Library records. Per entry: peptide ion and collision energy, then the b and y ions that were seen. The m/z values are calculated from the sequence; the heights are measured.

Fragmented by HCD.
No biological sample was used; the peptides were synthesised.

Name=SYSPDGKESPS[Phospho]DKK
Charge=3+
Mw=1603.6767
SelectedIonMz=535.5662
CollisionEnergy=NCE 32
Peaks
147.113; 18 y1+
251.103; 100 b2+
275.208; 63 y2+
338.135; 23 b3+
390.235; 7 y3+
528.242; 14 y9++
634.282; 33 y11++
654.286; 6 y5+
677.798; 46 y12++
741.318; 7 y6+
870.360; 4 y7+

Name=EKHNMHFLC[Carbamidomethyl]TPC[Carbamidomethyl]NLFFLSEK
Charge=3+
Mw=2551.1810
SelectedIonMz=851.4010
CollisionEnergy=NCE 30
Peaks
147.113; 24 y1+
258.145; 26 b2+
276.155; 14 y2+
363.187; 59 y3+
389.177; 10 b6++
395.204; 3 b3+
462.711; 31 b7++
476.271; 35 y4+
509.247; 3 b4+
519.253; 31 b8++
579.287; 3 y9++
599.268; 24 b9++
623.340; 42 y5+
627.813; 78 y10++
640.287; 8 b5+
649.792; 19 b10++
678.337; 13 y11++
770.408; 52 y6+
777.346; 18 b6+
778.334; 11 b12++
835.355; 14 b13++
883.492; 15 y7+
891.897; 11 b14++
924.414; 15 b7+
956.958; 7 y15++
965.431; 7 b15++
997.535; 33 y8+
1037.499; 15 b8+
1038.966; 2 b16++
1095.508; 3 b17++
1148.029; 8 y18++
1157.566; 23 y9+
1197.529; 6 b9+
1254.619; 100 y10+
1298.577; 11 b10+
1355.666; 15 y11+
1515.697; 13 y12+
1628.781; 3 y13+

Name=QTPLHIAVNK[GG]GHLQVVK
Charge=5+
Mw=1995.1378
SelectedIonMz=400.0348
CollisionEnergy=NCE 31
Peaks
147.113; 100 y1+
173.128; 3 y3++
230.114; 9 b2+
246.181; 56 y2+
293.700; 5 y5++
345.250; 24 y3+
362.229; 17 y6++
381.219; 8 b7++
390.740; 67 y7++
412.579; 3 y10+++
425.239; 3 b11+++
473.308; 24 y4+
487.775; 4 b9++
511.809; 29 y8++
519.639; 15 y13+++
557.334; 4 y14+++
568.830; 26 y9++
577.309; 7 b5+
586.392; 42 y5+
589.684; 5 y15+++
617.351; 9 b16+++
618.365; 16 y10++
653.883; 20 y11++
710.425; 7 y12++
723.451; 18 y6+
761.430; 7 b7+
780.473; 39 y7+
1022.611; 5 y8+

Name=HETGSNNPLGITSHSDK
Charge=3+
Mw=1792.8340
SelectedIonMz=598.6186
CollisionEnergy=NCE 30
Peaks
147.113; 4 y1+
267.109; 8 b2+
370.652; 40 b7++
419.178; 11 b8++
422.712; 8 y8++
425.178; 5 b4+
475.720; 7 b9++
486.231; 8 y4+
504.231; 4 b10++
512.210; 6 b5+
527.780; 30 y10++
573.263; 5 y5+
626.253; 21 b6+
674.310; 26 y6+
740.296; 96 b7+
787.394; 13 y7+
844.416; 100 y8+
957.500; 13 y9+
1007.454; 6 b10+
1054.553; 15 y10+

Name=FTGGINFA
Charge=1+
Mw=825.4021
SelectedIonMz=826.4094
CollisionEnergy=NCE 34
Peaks
237.123; 28 y2+
249.123; 45 b2+
306.145; 10 b3+
351.166; 22 y3+
363.166; 100 b4+
476.250; 28 b5+
578.293; 8 y6+
590.293; 33 b6+
737.362; 13 b7+

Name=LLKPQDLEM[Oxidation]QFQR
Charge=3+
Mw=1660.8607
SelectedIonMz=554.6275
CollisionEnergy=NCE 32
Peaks
175.119; 37 y1+
225.627; 4 y3++
227.175; 34 b2+
289.656; 2 y4++
303.178; 44 y2+
348.208; 17 b6++
355.270; 6 b3+
363.174; 15 y5++
404.750; 3 b7++
427.695; 3 y6++
450.246; 100 y3+
452.323; 2 b4+
484.237; 2 y7++
542.789; 1 b9++
578.305; 98 y4+
580.382; 5 b5+
605.780; 4 y9++
654.306; 69 y10++
695.409; 58 b6+
718.354; 56 y11++
725.340; 72 y5+
774.896; 11 y12++
808.493; 21 b7+
854.383; 39 y6+
937.535; 18 b8+
967.467; 8 y7+
1082.494; 12 y8+
1084.571; 4 b9+
1210.552; 4 y9+
1307.605; 9 y10+

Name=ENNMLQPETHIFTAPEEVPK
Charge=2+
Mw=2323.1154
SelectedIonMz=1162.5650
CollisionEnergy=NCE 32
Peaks
147.113; 9 y1+
244.093; 12 b2+
244.166; 100 y2+
343.234; 13 y3+
358.136; 39 b3+
472.277; 5 y4+
489.176; 24 b4+
602.260; 17 b5+
684.862; 1 y12++
698.372; 32 y6+
730.319; 10 b6+
769.409; 13 y7+
797.909; 15 y14++
870.457; 12 y8+
918.481; 2 y16++
991.452; 2 b17++
1017.525; 17 y9+
1041.022; 2 y18++
1130.609; 9 y10+
1194.521; 7 b10+
1267.668; 7 y11+
1307.605; 11 b11+
1368.716; 6 y12+
1454.673; 6 b12+
1497.758; 4 y13+
1555.721; 5 b13+
1594.811; 59 y14+
1626.758; 10 b14+
1722.870; 4 y15+
1723.811; 3 b15+
1835.954; 4 y16+
1981.896; 4 b17+

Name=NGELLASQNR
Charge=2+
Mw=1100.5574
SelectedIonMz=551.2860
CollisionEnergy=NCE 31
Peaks
172.072; 35 b2+
175.119; 4 y1+
289.162; 4 y2+
301.114; 66 b3+
344.690; 1 y6++
414.198; 18 b4+
417.220; 7 y3+
504.252; 43 y4+
527.282; 2 b5+
575.290; 100 y5+
688.374; 83 y6+
801.458; 59 y7+
930.500; 8 y8+
987.522; 3 y9+

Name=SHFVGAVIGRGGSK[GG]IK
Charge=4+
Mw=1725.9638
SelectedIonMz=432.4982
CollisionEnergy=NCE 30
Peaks
147.113; 27 y1+
225.098; 33 b2+
260.197; 17 y2+
372.167; 25 b3+
430.259; 9 y7++
458.770; 52 y8++
471.235; 6 b4+
515.312; 100 y9++
528.257; 16 b5+
547.318; 1 y15+++
564.846; 17 y10++
599.294; 34 b6+
628.875; 3 y12++
698.362; 5 b7+
703.410; 3 y6+

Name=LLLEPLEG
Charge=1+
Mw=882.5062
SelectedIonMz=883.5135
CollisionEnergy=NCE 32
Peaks
205.082; 9 y2+
227.175; 43 b2+
318.166; 10 y3+
340.259; 20 b3+
415.219; 100 y4+
469.302; 9 b4+
544.261; 5 y5+
566.355; 7 b5+
679.439; 3 b6+
808.482; 2 b7+